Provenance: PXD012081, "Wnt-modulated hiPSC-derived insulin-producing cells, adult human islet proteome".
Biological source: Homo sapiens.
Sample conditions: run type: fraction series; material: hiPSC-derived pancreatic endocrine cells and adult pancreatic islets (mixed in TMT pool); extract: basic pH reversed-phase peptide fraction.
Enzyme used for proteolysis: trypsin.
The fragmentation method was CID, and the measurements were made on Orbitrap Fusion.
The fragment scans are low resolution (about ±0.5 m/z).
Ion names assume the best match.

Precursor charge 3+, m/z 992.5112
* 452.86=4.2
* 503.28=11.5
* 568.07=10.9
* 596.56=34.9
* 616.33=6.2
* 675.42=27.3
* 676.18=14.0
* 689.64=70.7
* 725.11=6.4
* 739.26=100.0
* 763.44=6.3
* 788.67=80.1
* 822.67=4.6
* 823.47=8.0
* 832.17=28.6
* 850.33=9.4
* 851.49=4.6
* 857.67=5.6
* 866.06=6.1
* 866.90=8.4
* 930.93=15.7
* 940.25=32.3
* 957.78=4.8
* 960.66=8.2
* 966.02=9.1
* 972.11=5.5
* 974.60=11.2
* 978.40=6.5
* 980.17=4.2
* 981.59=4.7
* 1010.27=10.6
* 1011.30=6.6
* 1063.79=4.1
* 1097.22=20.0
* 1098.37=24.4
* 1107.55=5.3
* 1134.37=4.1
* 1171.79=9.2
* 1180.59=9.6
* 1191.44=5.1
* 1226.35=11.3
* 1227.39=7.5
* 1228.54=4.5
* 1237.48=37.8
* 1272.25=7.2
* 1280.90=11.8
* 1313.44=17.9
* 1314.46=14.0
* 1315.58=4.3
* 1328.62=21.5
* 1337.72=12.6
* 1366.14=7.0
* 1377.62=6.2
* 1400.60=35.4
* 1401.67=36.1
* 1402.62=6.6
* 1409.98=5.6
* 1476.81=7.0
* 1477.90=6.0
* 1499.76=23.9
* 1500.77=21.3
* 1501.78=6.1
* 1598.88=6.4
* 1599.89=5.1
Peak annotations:
m/z 503.28: y5
m/z 616.33: y6
m/z 763.44: y7
m/z 850.33: y8
m/z 1010.27: y9
m/z 1097.22: y10
m/z 1226.35: y11
m/z 1313.44: y12
m/z 1400.60: y13
m/z 1499.76: y14
m/z 1598.88: y15
m/z 452.86: b4^2
m/z 1134.37: b6
m/z 568.07: b6^2
m/z 1191.44: b7
m/z 596.56: b7^2
m/z 1377.62: b8
m/z 689.64: b8^2
m/z 1476.81: b9
m/z 739.26: b9^2
m/z 788.67: b10^2
m/z 832.17: b11^2
m/z 940.25: b13^2
m/z 1180.59: b17^2
m/z 1237.48: b18^2
m/z 1280.90: b19^2
m/z 1401.67: b22^2
m/z 930.93: b13-18^2
m/z 974.60: b14-18^2
m/z 866.90: b12-17^2 or b12-18^2
m/z 1098.37: b16-18^2 or b16-17^2
m/z 1328.62: b20-17^2 or b20-18^2
m/z 851.49: y8 M+1
m/z 1011.30: y9 M+1
m/z 1227.39: y11 M+1
m/z 1314.46: y12 M+1
m/z 1477.90: b9 M+1
m/z 1500.77: y14 M+1
m/z 1599.89: y15 M+1
Sequences that fit: {"(tmt)-K(tmt)TSETEGWVVSSESC(cam)SFLSIGAR": 0.99}
Mods: a TMT 6/10/11-plex tag on the N-terminus, a TMT 6/10/11-plex tag on K1 and carbamidomethylation on C15
Elemental formula: C123[13C]8H209N31[15N]2O43S
Calculated mass: 2974.5112 Da
Precursor mass error: +0.2 ppm
Matched intensity: 81%
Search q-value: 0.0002
From protein: Amidophosphoribosyltransferase (PPAT, Q06203)
Protein positions: 223-245
Species: Homo sapiens
Observed mass: 2974.512 Da
Order not fixed by the main ion series: K1-E4, T5-E6, I20-A22